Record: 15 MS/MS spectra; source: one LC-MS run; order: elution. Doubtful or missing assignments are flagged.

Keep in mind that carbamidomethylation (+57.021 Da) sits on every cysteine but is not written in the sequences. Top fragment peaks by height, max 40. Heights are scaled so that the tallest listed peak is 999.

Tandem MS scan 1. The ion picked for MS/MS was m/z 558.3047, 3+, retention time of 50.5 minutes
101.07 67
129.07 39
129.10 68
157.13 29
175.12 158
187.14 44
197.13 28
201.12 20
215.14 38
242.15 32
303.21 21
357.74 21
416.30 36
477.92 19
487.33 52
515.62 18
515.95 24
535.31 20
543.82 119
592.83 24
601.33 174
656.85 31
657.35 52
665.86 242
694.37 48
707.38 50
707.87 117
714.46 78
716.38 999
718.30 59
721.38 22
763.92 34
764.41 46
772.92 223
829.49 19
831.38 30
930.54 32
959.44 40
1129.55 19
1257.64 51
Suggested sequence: GAITEDRTDLNALKR (prob. 99%)
Error: +1.1 ppm
Marked peaks:
716.38,y12 2+
665.86,y11 2+
772.92,y13 2+
601.33,y10 2+
175.12,y1
543.82,y9 2+
707.87,y12-NH3 2+
714.46,y6
101.07,a2
487.33,y4
657.35,y11-NH3 2+
707.38,y12-H2O 2+
764.41,y13-NH3 2+
187.14,int IT-CO
959.44,b9
129.07,b2
215.14,int IT
416.30,y3
763.92,y13-H2O 2+
930.54,y8
242.15,b3
656.85,y11-H2O 2+
197.13,int IT-H2O
592.83,y10-NH3 2+
515.95,y13 3+ isotope
303.21,y2
357.74,y6 2+
535.31,y9-NH3 2+
829.49,y7
477.92,y12 3+
515.62,y13 3+

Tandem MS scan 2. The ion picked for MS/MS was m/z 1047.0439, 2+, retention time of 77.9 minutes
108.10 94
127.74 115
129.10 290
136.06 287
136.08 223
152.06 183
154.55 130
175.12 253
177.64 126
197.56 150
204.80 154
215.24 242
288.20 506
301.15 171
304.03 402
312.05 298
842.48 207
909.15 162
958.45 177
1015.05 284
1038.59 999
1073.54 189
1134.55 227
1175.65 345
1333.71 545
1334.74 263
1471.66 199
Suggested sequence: GANSVM[Oxidation]ALGTHPVLSGPAIER (prob. 90%)
Error: -0.1 ppm; Protein match: Ribose-phosphate pyrophosphokinase (prsA, A0AAI8MN56)
Marked peaks:
1038.59,y10
1333.71,y13
1175.65,y11
175.12,y1
1134.55,b12-H2O
842.48,y8
301.15,int NSV

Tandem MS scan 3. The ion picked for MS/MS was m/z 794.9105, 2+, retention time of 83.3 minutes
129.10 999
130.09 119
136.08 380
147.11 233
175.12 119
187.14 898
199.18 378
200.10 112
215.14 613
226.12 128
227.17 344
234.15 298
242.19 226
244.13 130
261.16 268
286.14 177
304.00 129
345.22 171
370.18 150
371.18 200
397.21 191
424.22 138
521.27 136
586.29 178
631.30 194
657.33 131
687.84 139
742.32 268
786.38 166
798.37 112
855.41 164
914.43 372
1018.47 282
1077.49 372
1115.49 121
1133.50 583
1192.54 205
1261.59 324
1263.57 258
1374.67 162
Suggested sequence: TLLKDYLSEEYSK (prob. 99%)
Error: +2.0 ppm
Marked peaks:
129.10,y1-H2O
187.14,a2
215.14,b2
1133.50,y9
136.08,imm(Y)
199.18,int LL-CO
227.17,int LL
1261.59,y10
234.15,y2
1018.47,y8
742.32,y6
147.11,y1
242.19,int LK
631.30,y10 2+
397.21,y3
855.41,y7
1374.67,y11
687.84,y11 2+
244.13,int KD
1115.49,y9-H2O
130.09,y1-NH3

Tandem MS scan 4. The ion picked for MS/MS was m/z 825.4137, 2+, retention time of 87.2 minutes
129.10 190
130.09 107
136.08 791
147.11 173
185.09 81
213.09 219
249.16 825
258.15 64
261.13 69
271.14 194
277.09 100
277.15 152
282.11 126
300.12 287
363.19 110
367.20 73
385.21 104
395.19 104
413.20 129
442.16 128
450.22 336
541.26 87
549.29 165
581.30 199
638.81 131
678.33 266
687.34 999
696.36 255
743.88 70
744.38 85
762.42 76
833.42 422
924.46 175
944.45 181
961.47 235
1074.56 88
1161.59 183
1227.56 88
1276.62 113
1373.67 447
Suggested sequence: YLPDSIQHFVSSEK (prob. 99%)
Error: +1.9 ppm
Marked peaks:
687.34,y12 2+
249.16,a2
136.08,imm(Y)
1373.67,y12
833.42,y7
450.22,y4
300.12,int PDS
678.33,y12-H2O 2+
696.36,y6
961.47,y8
213.09,int PD
581.30,y10 2+
129.10,y1-H2O
1161.59,y10
944.45,y8-NH3
147.11,y1
549.29,y5
277.15,b2
638.81,y11 2+
282.11,int PDS-H2O
1276.62,y11
363.19,y3
130.09,y1-NH3
1074.56,y9
541.26,int PDSIQ
744.38,y13 2+ isotope
185.09,int PD-CO
743.88,y13 2+
258.15,y2-H2O

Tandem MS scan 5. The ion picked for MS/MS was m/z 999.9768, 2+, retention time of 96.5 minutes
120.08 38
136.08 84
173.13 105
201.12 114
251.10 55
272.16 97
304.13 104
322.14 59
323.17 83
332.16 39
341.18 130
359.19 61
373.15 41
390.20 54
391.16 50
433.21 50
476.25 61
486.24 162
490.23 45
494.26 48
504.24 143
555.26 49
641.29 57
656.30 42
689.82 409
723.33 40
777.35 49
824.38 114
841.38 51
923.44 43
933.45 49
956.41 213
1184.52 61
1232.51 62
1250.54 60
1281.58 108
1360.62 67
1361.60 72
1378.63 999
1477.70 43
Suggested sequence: SIASYVPPTCVTNADFEK (prob. 98%)
Error: -0.7 ppm; Protein match: Beta-ketoacyl-[acyl-carrier-protein] synthase III (fabH, A0AAI8QI15)
Marked peaks:
1378.63,y12
689.82,y12 2+
504.24,b5-H2O
341.18,b4-H2O
201.12,b2
824.38,y7
1281.58,y11
173.13,a2
304.13,int ASY-H2O
272.16,b3
136.08,imm(Y)
1361.60,y12-NH3
1360.62,y12-H2O
359.19,b4
1184.52,y10
322.14,int ASY
641.29,y11 2+
251.10,int SY
555.26,int PPTCV
923.44,y8
1477.70,y13
656.30,int PPTCVT
723.33,y6
120.08,imm(F)

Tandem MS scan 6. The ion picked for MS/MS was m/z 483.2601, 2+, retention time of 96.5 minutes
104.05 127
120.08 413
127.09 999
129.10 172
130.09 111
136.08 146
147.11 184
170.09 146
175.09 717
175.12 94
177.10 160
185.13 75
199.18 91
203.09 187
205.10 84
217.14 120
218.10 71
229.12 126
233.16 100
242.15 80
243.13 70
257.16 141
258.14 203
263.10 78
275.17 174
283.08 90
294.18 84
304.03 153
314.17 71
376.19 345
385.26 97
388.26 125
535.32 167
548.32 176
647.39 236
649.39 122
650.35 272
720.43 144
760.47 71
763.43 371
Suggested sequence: AMLDFLQK (prob. 99%)
Error: +0.5 ppm; Protein match: Multifunctional fusion protein (rpoB, A0ABN0B7Z4)
Marked peaks:
175.09,a2
120.08,imm(F)
763.43,y6
376.19,int LDF
650.35,y5
258.14,y2-NH3
203.09,b2
147.11,y1
275.17,y2
129.10,y1-H2O
535.32,y4
257.16,y2-H2O
104.05,imm(M)
229.12,int LD
388.26,y3
130.09,y1-NH3
242.15,int LQ
263.10,int DF

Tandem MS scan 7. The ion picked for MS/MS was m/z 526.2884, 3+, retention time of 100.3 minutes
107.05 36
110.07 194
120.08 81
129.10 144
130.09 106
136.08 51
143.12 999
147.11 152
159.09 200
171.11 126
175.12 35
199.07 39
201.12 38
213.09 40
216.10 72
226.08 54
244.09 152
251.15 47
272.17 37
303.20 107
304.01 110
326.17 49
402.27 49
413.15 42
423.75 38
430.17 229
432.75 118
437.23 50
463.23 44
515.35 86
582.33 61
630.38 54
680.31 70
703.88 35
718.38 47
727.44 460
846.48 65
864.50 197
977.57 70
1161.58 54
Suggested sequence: GINEWIHPDIVGVK (prob. 99%)
Error: +1.5 ppm; Protein match: HrgA protein (hrgA, A0AAI8MQ74)
Marked peaks:
143.12,a2
727.44,y7
430.17,int NEW
159.09,imm(W)
864.50,y8
110.07,imm(H)
147.11,y1
244.09,int NE
129.10,y1-H2O
171.11,b2
432.75,y8 2+
303.20,y3
130.09,y1-NH3
515.35,y5
216.10,int NE-CO
977.57,y9
846.48,y8-H2O
582.33,y10 2+
630.38,y6
226.08,int NE-H2O
437.23,int WIH
326.17,int PDI
402.27,y4
251.15,int IH
463.23,int IHPD
213.09,int PD
423.75,y8-H2O 2+
703.88,y12 2+

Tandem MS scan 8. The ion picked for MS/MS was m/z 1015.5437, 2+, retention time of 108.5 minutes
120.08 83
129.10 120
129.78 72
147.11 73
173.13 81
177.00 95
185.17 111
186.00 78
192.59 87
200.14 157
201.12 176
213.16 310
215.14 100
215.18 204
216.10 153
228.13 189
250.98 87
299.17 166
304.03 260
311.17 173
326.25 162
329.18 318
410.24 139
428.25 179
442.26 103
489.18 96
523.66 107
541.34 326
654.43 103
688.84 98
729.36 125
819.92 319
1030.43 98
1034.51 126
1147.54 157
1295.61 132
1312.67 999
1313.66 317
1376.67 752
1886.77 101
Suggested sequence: VLLSQIPGGMISNM[Oxidation]ANQLK (prob. 80%) / VLLSQIPGGM[Oxidation]ISNMANQLK (prob. 10%)
Marked peaks under the best match:
1312.67,y13-CH4SO
1376.67,y13
541.34,b5
329.18,int LSQ
213.16,b2
311.17,int LSQ-H2O
326.25,b3
129.10,y1-H2O
185.17,a2
688.84,y13 2+
147.11,y1

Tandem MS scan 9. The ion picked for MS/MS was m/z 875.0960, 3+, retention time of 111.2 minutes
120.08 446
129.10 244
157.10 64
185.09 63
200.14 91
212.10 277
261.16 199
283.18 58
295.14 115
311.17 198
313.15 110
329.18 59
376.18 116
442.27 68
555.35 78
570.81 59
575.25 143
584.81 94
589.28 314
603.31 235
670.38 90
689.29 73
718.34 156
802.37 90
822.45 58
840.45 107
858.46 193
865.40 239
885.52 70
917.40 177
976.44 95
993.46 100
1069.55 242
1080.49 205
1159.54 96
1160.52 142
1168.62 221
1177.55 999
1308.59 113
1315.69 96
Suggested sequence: AKEILDSTPNVFMPSQFDNLDNK (prob. 99%)
Error: +1.0 ppm; Protein match: Cysteine synthase (cysK_2, A0AAI8QFI1)
Marked peaks:
1177.55,y10
120.08,imm(F)
589.28,y10 2+
212.10,int PN
129.10,y1-H2O
1069.55,b10
865.40,y7
603.31,y5
1168.62,b11
1080.49,y9
261.16,y2
311.17,b3-H2O
858.46,b8
718.34,y6
575.25,int PSQFD
1160.52,y10-NH3
376.18,y3
295.14,int TPN-H2O
1308.59,y11
313.15,int TPN
840.45,b8-H2O
993.46,y8
1315.69,b12
1159.54,y10-H2O
976.44,y8-NH3
584.81,b11 2+
200.14,b2
670.38,b6
555.35,b5
689.29,int PSQFDN
442.27,b4
157.10,int PS-CO
185.09,int PS
329.18,b3

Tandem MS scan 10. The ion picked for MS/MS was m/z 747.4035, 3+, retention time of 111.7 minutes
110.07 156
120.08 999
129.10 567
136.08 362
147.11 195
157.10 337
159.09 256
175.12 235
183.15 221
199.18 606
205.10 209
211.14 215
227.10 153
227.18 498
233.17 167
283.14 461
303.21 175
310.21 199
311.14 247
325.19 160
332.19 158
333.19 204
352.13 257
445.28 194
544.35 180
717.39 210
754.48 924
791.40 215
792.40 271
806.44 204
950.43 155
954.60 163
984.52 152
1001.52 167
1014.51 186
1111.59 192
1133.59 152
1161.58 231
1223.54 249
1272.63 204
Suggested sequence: EAGFSSPSPVQAQSIPIVLQGK (prob. 90%)
Error: +1.7 ppm; Protein match: ATP-dependent RNA helicase (deaD, A0AAI8QGY4)
Marked peaks:
120.08,imm(F)
754.48,y7
129.10,y1-H2O
310.21,int PIV
147.11,y1
445.28,y4
544.35,y5
954.60,y9
325.19,int PVQ
332.19,y3

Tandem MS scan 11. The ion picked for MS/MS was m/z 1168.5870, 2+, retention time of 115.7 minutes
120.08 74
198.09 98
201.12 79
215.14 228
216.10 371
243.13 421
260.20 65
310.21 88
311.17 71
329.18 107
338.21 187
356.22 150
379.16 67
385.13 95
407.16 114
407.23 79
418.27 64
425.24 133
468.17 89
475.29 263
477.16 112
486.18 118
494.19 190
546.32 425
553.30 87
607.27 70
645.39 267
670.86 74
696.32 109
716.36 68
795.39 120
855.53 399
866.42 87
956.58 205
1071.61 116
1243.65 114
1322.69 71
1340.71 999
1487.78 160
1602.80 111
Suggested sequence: ELLSQYDFPGDDTPIVAGSALK (prob. 99%)
Error: +0.5 ppm; Protein match: Elongation factor Tu (tuf, A0AAI8QHM7)
Marked peaks:
1340.71,y14
546.32,y6
243.13,b2
855.53,y9
216.10,int SQ
645.39,y7
475.29,y5
215.14,a2
956.58,y10
494.19,int SQYD
338.21,b3-H2O
1487.78,y15
356.22,b3
425.24,b4-H2O
486.18,int PGDDT
1071.61,y11
407.16,int QYD
1243.65,y13
1602.80,y16
329.18,int LSQ
198.09,int SQ-H2O
385.13,int PGDD
310.21,int PIV
553.30,b5-H2O
201.12,int LS
670.86,y14 2+
120.08,imm(F)
1322.69,y14-H2O
311.17,int LSQ-H2O
716.36,b6-H2O
379.16,int SQY
260.20,y2
418.27,y4

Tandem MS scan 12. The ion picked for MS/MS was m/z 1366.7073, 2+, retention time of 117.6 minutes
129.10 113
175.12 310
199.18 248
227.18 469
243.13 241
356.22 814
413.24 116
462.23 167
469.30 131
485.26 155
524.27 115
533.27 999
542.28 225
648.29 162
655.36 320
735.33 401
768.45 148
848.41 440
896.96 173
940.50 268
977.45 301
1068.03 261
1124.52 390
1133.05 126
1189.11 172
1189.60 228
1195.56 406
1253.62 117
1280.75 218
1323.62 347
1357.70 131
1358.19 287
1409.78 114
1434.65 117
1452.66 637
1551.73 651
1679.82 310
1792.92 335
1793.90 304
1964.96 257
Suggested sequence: ILEIEGLGDLKVEQAFELSDASAER (prob. 99%)
Error: +3.1 ppm; Protein match: Aconitate hydratase B (acnB, A0AAI8QH17)
Marked peaks:
533.27,y5
356.22,b3
1551.73,y14
1452.66,y13
227.18,b2
848.41,y8
1195.56,y11
735.33,y7
1124.52,y10
1323.62,y12
1792.92,y16
655.36,b6
175.12,y1
1679.82,y15
977.45,y9
1358.19,precursor-NH3 2+
940.50,b9
1068.03,y20 2+
1964.96,y18
199.18,a2
243.13,int LE
1280.75,b12
896.96,y16 2+
462.23,y4
648.29,y6
485.26,int LEIE
768.45,b7
469.30,b4
1357.70,precursor-H2O 2+
1434.65,y13-H2O
1253.62,y23 2+
413.24,int IEGL
1409.78,b13

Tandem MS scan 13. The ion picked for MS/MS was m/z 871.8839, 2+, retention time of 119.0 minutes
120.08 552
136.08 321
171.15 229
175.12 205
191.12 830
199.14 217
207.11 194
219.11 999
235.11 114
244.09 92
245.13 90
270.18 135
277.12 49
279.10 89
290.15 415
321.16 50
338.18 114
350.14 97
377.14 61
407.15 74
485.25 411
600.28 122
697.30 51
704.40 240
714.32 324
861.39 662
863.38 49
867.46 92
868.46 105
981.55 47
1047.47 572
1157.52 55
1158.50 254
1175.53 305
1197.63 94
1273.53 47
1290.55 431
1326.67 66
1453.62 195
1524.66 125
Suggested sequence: AFAYDQWFNDFYR (prob. 99%)
Error: +0.4 ppm; Protein match: Outer membrane protein (HCBAA847_1840, A0AAI8QHQ9)
Marked peaks:
219.11,b2
191.12,a2
861.39,y6
1047.47,y7
120.08,imm(F)
1290.55,y9
290.15,b3
485.25,y3
714.32,y5
136.08,imm(Y)
1175.53,y8
1158.50,y8-NH3
175.12,y1
1453.62,y10
207.11,int AY-CO
1524.66,y11
600.28,y4
235.11,int AY
338.18,y2
350.14,int AYD
244.09,int DQ
279.10,int YD
407.15,int YDQ
377.14,int FND
1157.52,y8-H2O
697.30,y5-NH3
321.16,y2-NH3
1273.53,y9-NH3

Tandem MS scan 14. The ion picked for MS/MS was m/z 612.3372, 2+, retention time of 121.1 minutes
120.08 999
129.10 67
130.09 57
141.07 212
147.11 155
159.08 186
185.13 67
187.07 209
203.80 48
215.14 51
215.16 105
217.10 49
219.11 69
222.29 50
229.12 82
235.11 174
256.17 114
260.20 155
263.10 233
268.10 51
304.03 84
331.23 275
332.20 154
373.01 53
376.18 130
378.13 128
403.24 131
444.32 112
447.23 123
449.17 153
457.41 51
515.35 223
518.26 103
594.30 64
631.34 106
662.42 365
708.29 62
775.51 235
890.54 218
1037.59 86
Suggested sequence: ADFDLFAIALK (prob. 99%)
Error: +0.1 ppm; Protein match: histidine kinase (HCBAA847_1256, A0AAI8QH78)
Marked peaks:
120.08,imm(F)
662.42,y6
331.23,y3
775.51,y7
263.10,int DF
515.35,y5
890.54,y8
187.07,b2
159.08,a2
235.11,int DF-CO
147.11,y1
260.20,y2
332.20,int LFA
449.17,b4
403.24,int FAIA
376.18,int FDL
378.13,int DFD
256.17,int AIA
444.32,y4
1037.59,y9
229.12,int DL
219.11,int FA
129.10,y1-H2O
185.13,int AI
130.09,y1-NH3

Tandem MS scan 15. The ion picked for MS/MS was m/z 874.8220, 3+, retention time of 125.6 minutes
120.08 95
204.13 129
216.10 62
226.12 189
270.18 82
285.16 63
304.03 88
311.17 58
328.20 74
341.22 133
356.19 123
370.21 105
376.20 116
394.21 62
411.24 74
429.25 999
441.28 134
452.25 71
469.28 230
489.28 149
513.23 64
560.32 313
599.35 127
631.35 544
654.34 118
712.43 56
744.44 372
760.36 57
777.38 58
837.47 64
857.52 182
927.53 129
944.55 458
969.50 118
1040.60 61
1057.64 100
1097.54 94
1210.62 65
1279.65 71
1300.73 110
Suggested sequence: IAQGVPTGIGLDSIDQLSLLAALNSR (prob. 90%)
Error: +2.0 ppm; Protein match: Recombination protein RecR (recR, A0AAI8MLG9)
Marked peaks:
631.35,y6
944.55,y9
744.44,y7
560.32,y5
469.28,b5
857.52,y8
489.28,y4
441.28,a5
341.22,int GIGL
927.53,y9-NH3
356.19,int AQGV
376.20,y3
1300.73,y12
370.21,b4
1057.64,y10
452.25,b5-NH3
837.47,b9
285.16,int QGV
1040.60,y10-NH3
Another precursor seems to contribute: QSDSIFVSFNLADSALSQLGIPQGK [z=3] - y2 204.13, b2 216.10, y4 429.25, y6 599.35, y7 712.43, b7 777.38

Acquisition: Source species: Helicobacter cinaedi CCUG 18818 = ATCC BAA-847. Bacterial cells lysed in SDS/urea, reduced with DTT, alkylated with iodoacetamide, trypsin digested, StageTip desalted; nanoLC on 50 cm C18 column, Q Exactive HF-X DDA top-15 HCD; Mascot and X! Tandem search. Sample details: strain: ATCC BAA-847. Enzyme: trypsin.